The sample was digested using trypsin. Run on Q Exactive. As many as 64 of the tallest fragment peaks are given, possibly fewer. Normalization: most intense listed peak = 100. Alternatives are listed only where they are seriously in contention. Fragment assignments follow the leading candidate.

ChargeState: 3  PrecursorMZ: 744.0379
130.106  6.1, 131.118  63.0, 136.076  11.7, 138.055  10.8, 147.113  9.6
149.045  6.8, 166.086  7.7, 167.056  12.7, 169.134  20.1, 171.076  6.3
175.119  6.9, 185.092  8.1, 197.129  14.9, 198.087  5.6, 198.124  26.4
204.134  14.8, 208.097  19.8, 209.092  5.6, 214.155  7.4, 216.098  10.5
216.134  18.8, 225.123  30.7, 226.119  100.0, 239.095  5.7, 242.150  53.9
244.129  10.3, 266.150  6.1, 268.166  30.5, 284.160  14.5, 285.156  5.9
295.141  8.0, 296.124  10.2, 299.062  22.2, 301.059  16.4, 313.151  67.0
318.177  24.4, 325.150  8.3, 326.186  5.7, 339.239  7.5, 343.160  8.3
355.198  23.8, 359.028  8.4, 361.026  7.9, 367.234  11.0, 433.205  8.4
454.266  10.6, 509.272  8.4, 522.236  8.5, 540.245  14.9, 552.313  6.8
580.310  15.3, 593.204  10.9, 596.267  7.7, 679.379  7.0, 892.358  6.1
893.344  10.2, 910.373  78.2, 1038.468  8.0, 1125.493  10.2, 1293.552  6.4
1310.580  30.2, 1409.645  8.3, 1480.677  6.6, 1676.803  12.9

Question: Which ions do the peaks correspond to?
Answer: 136.076 -> immonium Y, 147.113 -> y(1), 204.134 -> y(2), 214.155 -> a(2), 225.123 -> b(2)-NH3, 242.150 -> b(2), 266.150 -> int. SPV-H2O, 268.166 -> int. PVA, 284.160 -> int. SPV, 285.156 -> int. VGQ, 295.141 -> int. PQS-H2O, 313.151 -> int. PQS, 318.177 -> y(3), 355.198 -> int. SPVA, 367.234 -> int. PVAV, 433.205 -> y(4), 509.272 -> int. PQSPV, 552.313 -> int. PVAVGQ, 580.310 -> int. PQSPVA, 593.204 -> int. PGC(cam)YD, 596.267 -> y(5), 892.358 -> y(8)-H2O, 893.344 -> y(8)-NH3, 910.373 -> y(8), 1038.468 -> y(9), 1125.493 -> y(10), 1293.552 -> y(12)-NH3, 1310.580 -> y(12), 1409.645 -> y(13), 1480.677 -> y(14), 1676.803 -> y(16)

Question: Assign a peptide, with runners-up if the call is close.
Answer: IQPQSPVAVGQSKPGC(cam)YDNGK (99%)

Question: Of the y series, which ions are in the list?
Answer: y1, y2, y3, y4, y5, y8, y9, y10, y12, y13, y14 and y16.

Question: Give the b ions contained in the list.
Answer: b2.

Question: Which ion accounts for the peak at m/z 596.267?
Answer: mz=596.267; ion=y(5); description=the last 5 residues (YDNGK), charge 1+

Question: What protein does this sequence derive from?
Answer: Fibronectin (FN1, Q28377), residues 37 to 57.